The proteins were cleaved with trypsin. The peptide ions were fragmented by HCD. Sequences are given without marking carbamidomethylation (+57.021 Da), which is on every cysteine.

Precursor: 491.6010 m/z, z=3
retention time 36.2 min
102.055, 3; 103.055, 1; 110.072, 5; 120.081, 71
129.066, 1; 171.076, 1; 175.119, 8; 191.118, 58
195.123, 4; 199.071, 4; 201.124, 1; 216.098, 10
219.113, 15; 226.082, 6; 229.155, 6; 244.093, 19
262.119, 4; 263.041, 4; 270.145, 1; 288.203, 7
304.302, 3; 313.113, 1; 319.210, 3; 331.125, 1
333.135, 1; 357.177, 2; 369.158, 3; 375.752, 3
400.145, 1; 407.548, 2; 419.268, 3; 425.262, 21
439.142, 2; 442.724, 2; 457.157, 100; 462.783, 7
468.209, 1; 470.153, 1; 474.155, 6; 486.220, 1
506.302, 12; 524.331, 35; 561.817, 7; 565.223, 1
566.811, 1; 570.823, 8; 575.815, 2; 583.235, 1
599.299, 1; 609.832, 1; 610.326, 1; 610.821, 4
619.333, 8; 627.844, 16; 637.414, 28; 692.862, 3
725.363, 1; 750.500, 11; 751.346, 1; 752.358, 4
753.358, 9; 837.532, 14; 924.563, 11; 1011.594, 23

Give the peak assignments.
175.119 y1+ +R | 288.203 y2+ +L | 425.262 y3+ +H | 524.331 y4+ +V | 637.414 y5+ +I | 319.210 y5++ | 750.500 y6+ +L | 375.752 y6++ | 837.532 y7+ +S | 419.268 y7++ | 924.563 y8+ +S | 462.783 y8++ | 1011.594 y9+ +S | 506.302 y9++ | 570.823 y10++ +E | 627.844 y11++ +N | 219.113 b2+ +AF | 561.817 y10-H2O++ | 619.333 y11-NH3++ | 692.862 y12-NH3++ | 191.118 a2+ | 201.124 SL internal | 216.098 NE-CO internal | 226.082 NE-H2O internal | 244.093 NE internal | 262.119 FN internal | 313.113 NES-H2O internal | 331.125 NES internal | 102.055 imm(E) | 110.072 imm(H) | 120.081 imm(F)

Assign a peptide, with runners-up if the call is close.
AFNESSSLIVHLR, probability 0.99

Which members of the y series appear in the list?
y1, y2, y3, y4, y5, y6, y7, y8, y9, y10 and y11.

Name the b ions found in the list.
b2.